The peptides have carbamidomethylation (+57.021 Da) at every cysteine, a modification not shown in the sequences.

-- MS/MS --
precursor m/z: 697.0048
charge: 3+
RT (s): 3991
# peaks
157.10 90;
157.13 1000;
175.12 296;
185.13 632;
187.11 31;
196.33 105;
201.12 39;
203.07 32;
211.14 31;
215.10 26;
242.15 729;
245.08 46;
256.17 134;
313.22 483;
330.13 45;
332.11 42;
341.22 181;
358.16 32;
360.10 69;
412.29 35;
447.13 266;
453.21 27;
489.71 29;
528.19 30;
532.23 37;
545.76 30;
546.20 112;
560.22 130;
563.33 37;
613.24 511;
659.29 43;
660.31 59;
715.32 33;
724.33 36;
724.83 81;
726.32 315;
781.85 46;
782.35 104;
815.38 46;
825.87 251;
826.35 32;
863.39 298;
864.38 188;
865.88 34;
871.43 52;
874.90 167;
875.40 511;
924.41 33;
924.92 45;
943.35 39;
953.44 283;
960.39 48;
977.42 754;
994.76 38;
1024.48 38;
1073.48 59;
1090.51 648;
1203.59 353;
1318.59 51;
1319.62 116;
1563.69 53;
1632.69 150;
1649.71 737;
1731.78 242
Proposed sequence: ALGVVSDEDILNHICYDR, probability 0.99
Precursor error: -1.0 ppm; Bonds covered: 14 of 17
Matched peaks:
y1	175.12
y3	453.21
y4	613.24
y5	726.32
y6	863.39
y7	977.42
y8	1090.51
y8^2	545.76
y9	1203.59
y11^2	724.33
y12^2	781.85
y13	1649.71
y14^2	874.90
b2	185.13
b3	242.15
b4	341.22
y7-NH3	960.39
y8-NH3	1073.48
y11-H2O^2	715.32
y13-NH3	1632.69
y14-NH3	1731.78
a2	157.13
a4	313.22
int(GV)	157.10
int(VS)	187.11
int(SD)	203.07
int(DE)	245.08
int(GVV)	256.17
int(SDE)	332.11
int(DED)	360.10
int(SDED)	447.13

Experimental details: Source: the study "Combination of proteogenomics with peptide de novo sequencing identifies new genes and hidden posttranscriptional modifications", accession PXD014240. The sample originates from Sordaria macrospora. The sample: strain: R19027 (wild type); genotype: wild type; genome: PRJNA391581; material: mycelium; time: 7 days; medium: BMM liquid medium; method: trypsin digestion, pH 8. The peptides come from proteins digested with trypsin.